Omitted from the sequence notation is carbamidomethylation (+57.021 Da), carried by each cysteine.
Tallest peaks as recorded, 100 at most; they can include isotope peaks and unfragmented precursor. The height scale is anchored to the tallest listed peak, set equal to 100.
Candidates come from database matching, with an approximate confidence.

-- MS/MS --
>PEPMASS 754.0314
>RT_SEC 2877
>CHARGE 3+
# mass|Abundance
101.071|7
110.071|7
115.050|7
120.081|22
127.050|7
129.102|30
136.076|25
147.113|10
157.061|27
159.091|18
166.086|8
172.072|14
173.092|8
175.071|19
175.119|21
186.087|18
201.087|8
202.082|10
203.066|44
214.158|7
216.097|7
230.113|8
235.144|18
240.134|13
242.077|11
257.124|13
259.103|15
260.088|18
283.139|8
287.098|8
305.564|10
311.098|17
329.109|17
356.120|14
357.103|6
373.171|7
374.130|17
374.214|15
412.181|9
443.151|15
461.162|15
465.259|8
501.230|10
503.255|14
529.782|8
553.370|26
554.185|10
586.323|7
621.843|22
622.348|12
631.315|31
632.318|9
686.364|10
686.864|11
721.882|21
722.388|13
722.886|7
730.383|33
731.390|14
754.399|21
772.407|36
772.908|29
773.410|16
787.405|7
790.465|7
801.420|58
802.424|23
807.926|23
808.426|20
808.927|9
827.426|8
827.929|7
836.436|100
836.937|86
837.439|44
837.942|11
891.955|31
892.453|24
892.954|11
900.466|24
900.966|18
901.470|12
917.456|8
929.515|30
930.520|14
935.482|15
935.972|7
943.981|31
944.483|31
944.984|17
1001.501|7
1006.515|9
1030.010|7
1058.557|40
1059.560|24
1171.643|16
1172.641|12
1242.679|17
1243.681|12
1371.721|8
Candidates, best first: {"SDGNSQGATAEAIEKAVQEAQR": "99%"}
PTMs: none
Calculated mass: 2259.0727 Da
Precursor error: -0.2 ppm
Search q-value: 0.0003
Protein's organism: Mus musculus
Residues whose order the peaks leave open: S1-D2, A20-Q21
Interpreted peaks:
imm(Q)	101.071
internal GN	172.072
internal AT	173.092
a2	175.071
y1	175.119
internal QG	186.087
internal AE	201.087
internal NS	202.082
b2	203.066
internal SQ	216.097
internal GAT	230.113
b3-H2O	242.077
internal QGA	257.124
internal GNS	259.103
b3	260.088
internal DGN	287.098
b4-H2O	356.120
b4-NH3	357.103
internal ATAE	373.171
b4	374.130
y3	374.214
b5-H2O	443.151
b5	461.162
y8^2	465.259
y4	503.255
y9^2	529.782
y10^2	586.323
y11^2	621.843
y11^2 iso1	622.348
y5	631.315
y5 iso1	632.318
y12^2	686.364
y12^2 iso1	686.864
y13^2	721.882
y13^2 iso1	722.388
y13^2 iso2	722.886
y6	730.383
y6 iso1	731.390
y14^2	772.407
y14^2 iso1	772.908
y14^2 iso2	773.410
y7	801.420
y7 iso1	802.424
y15^2	807.926
y15^2 iso1	808.426
y15^2 iso2	808.927
y16-H2O^2	827.426
y16-H2O^2 iso1	827.929
y16^2	836.436
y16^2 iso1	836.937
y16^2 iso2	837.439
y16^2 iso3	837.942
y17-NH3^2	891.955
y17-NH3^2 iso1	892.453
y17-NH3^2 iso2	892.954
y17^2	900.466
y17^2 iso1	900.966
y17^2 iso2	901.470
y8	929.515
y8 iso1	930.520
y18^2	943.981
y18^2 iso1	944.483
y18^2 iso2	944.984
y9	1058.557
y9 iso1	1059.560
y10	1171.643
y10 iso1	1172.641
y11	1242.679
y11 iso1	1243.681
y12	1371.721

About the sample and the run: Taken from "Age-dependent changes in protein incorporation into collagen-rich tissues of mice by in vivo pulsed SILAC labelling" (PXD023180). Sampled organism(s): Mus musculus. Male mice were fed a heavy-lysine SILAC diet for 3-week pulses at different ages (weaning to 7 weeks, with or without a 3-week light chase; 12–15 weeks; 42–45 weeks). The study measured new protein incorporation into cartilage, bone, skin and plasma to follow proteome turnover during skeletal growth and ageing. The sample: treatment: pulsed SILAC heavy lysine diet. Protease used: trypsin. Fragmented by HCD.